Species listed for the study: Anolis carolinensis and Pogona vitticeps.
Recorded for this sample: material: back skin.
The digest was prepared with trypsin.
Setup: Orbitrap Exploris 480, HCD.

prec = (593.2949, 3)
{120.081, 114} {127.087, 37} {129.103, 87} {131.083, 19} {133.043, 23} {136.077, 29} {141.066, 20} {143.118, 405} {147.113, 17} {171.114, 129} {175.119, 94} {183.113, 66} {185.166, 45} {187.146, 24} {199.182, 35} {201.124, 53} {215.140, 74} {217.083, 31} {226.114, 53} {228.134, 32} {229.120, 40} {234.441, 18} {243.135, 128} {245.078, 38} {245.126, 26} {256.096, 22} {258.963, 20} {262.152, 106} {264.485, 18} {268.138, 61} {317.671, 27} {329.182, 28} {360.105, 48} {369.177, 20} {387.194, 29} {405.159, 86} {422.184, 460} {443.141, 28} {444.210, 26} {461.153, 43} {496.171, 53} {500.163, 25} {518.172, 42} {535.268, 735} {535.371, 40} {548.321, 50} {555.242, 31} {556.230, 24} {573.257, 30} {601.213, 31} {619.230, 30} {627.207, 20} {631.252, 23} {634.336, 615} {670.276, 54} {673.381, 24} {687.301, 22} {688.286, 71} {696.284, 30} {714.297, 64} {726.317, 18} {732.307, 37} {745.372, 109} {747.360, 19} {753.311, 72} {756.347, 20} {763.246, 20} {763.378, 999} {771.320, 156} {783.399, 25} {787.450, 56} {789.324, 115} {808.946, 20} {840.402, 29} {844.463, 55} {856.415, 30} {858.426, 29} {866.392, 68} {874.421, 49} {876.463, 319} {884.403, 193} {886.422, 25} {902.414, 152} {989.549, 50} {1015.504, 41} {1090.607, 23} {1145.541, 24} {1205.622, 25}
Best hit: GLGTDEDTLIEVIC[Carbamidomethyl]SR
ID confidence: firm
Formula: C73H124N20O29S
Cleavages seen: 14 of 15
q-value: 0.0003
Protein: Annexin (ANXA2, A0ABM5EYN8)
Protein positions: 120-135
Fragment ions: y6 at 763.38, y4 at 535.27, y5 at 634.34, y3 at 422.18, a2 at 143.12, y7 at 876.46, b9-H2O at 884.40, b8-H2O at 771.32, b9 at 902.41, b2 at 171.11, internal IE at 243.14, b8 at 789.32, y6-H2O at 745.37, y2 at 262.15, y1 at 175.12, y3-NH3 at 405.16, internal TL at 215.14, b7 at 688.29, y4++ at 268.14, b7-H2O at 670.28, internal EV-CO at 201.12, y8 at 989.55, a9 at 874.42, internal DED at 360.11, internal TDED at 461.15, b10 at 1015.50, internal EV at 229.12, internal DE at 245.08, b3 at 228.13, b6-H2O at 555.24, internal TD at 217.08, b6 at 573.26, b4 at 329.18, y5++ at 317.67, y2-NH3 at 245.13, b5 at 444.21, y10 at 1205.62, internal TL-CO at 187.15, y9 at 1090.61, C(cam) immonium at 133.04